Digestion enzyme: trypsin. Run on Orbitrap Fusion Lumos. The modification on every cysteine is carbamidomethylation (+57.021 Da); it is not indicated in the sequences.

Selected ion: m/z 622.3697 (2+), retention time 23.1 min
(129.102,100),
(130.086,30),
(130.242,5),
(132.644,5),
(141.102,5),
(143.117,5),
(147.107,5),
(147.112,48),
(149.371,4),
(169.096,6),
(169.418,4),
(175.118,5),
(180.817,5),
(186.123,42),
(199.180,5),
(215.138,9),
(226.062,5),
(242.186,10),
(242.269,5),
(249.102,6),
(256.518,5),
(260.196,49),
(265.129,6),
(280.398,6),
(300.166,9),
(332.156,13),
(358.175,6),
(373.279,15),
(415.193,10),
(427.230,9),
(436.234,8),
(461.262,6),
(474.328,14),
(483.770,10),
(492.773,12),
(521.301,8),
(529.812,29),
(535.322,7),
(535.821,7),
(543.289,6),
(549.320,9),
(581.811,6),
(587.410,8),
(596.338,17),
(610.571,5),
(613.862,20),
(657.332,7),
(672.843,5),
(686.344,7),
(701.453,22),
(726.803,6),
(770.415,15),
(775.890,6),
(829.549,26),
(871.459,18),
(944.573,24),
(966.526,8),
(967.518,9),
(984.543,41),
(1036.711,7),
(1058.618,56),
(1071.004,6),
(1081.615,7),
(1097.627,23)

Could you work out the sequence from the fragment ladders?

The precursor sits at m/z 622.3697 with charge 2+, so the neutral mass is 1242.725 Da.

Stepping through the y ions from the C-terminus, beginning from water plus a proton (19.018):
y1 147.112: +128.094 = K
y2 260.196: +113.084 = L/I
y3 373.279: +113.083 = L/I
y4 474.328: +101.049 = T
y5 587.410: +113.082 = L/I
y6 701.453: +114.043 = N
y7 829.549: +128.096 = K
y8 944.573: +115.024 = D
y9 1058.618: +114.045 = N
Last y -> MH+ (whole peptide): 185.11 = a gap, perhaps G + K

b series, N-terminal end first, starting from the mass of a proton (1.007):
b2 186.123: +185.116 = a gap, perhaps G + K
b3 300.166: +114.043 = N
b4 415.193: +115.027 = D
b5 543.289: +128.096 = K
b6 657.332: +114.043 = N
b7 770.415: +113.083 = L/I
b8 871.459: +101.044 = T
b9 984.543: +113.084 = L/I
b10 1097.627: +113.084 = L/I
What remains between the final b ion and the whole peptide (MH+, less water)? 128.09 = K

Sequence with mass gaps: [gap 185.116]NDKNLTLLK. L = Leu or Ile.

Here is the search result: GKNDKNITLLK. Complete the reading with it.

185.116 = GK (calculated 185.116)
Peptide mass: 1242.730 Da (calculated).

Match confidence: firm, 99%
Marked peaks: 147.112 (y1); 260.196 (y2); 373.279 (y3); 474.328 (y4); 587.410 (y5); 701.453 (y6); 829.549 (y7); 944.573 (y8); 1058.618 (y9); 529.812 (y9++); 186.123 (b2); 300.166 (b3); 415.193 (b4); 543.289 (b5); 657.332 (b6); 770.415 (b7); 871.459 (b8); 436.234 (b8++); 984.543 (b9); 492.773 (b9++); 1097.627 (b10); 549.320 (b10++); 129.102 (y1-H2O); 130.086 (y1-NH3); 242.186 (y2-H2O); 521.301 (y9-NH3++); 169.096 (b2-NH3); 427.230 (b8-H2O++); 966.526 (b9-H2O); 967.518 (b9-NH3); 483.770 (b9-H2O++); 613.862 (precursor-NH3++); 215.138 (internal-IT)